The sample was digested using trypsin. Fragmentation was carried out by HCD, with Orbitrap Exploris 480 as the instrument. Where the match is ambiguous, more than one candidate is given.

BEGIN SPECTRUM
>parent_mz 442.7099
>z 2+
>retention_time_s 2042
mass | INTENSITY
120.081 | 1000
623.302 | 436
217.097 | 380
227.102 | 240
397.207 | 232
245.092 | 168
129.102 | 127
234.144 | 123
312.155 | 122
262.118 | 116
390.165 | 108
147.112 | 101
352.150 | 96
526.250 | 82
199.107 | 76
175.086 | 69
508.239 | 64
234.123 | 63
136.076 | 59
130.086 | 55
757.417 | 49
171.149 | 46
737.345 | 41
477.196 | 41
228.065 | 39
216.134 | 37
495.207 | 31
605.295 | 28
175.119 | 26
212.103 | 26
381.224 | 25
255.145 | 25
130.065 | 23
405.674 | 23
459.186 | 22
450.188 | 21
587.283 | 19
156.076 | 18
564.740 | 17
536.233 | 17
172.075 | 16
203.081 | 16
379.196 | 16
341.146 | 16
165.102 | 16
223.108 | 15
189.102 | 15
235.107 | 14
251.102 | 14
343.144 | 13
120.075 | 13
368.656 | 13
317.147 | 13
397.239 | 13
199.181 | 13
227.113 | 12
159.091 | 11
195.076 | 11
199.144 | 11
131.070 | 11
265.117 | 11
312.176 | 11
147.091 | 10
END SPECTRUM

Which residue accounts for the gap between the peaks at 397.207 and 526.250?
Peak-to-peak difference 129.043; matches glutamate (E), residue mass 129.043.

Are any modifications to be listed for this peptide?
Nope.

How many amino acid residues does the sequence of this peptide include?
7 residues.

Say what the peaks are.
120.081 imm F, 129.102 y1-H2O, 130.086 y1-NH3, 136.076 imm Y, 147.112 y1, 199.107 internal PE-CO, 212.103 internal NP, 216.134 y2-H2O, 223.108 internal YS-CO, 227.102 internal PE, 234.123 a2, 234.144 y2, 245.092 b2-NH3, 251.102 internal YS, 262.118 b2, 312.155 y5^2, 341.146 internal NPE, 379.196 y3-H2O, 390.165 internal PEY, 397.207 y3, 477.196 internal PEYS, 508.239 y4-H2O, 526.250 y4, 605.295 y5-H2O, 623.302 y5, 737.345 y6

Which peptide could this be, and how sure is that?
FNPEYSK
Confidence: 0.99
Also possible: none